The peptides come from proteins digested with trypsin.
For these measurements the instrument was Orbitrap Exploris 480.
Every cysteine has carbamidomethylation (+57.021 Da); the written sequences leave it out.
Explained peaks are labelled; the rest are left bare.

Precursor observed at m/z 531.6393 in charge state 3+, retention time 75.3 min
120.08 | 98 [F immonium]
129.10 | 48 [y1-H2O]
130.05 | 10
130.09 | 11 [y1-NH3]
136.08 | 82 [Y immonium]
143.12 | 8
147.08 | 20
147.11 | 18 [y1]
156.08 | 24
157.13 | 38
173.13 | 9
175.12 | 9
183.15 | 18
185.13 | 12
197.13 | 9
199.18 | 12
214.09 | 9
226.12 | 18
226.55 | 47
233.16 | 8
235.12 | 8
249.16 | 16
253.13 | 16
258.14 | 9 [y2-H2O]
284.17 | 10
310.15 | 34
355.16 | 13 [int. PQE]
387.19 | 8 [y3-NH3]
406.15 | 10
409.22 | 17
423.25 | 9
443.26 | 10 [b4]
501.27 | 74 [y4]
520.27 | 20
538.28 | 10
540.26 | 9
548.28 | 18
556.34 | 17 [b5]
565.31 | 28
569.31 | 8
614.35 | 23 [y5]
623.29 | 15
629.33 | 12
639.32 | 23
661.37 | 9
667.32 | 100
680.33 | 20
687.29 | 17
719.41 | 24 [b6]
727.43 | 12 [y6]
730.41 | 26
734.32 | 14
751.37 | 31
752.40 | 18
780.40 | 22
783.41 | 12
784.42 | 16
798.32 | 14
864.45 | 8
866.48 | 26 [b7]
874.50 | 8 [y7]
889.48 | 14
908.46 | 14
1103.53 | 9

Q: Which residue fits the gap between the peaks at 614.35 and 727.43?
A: gap=113.08; residue=leucine or isoleucine (L/I); residue mass=113.08

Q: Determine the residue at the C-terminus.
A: Lysine [K].

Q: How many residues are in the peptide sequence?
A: Residues: 13.

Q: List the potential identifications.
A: KTNVLYFILPQEK, firm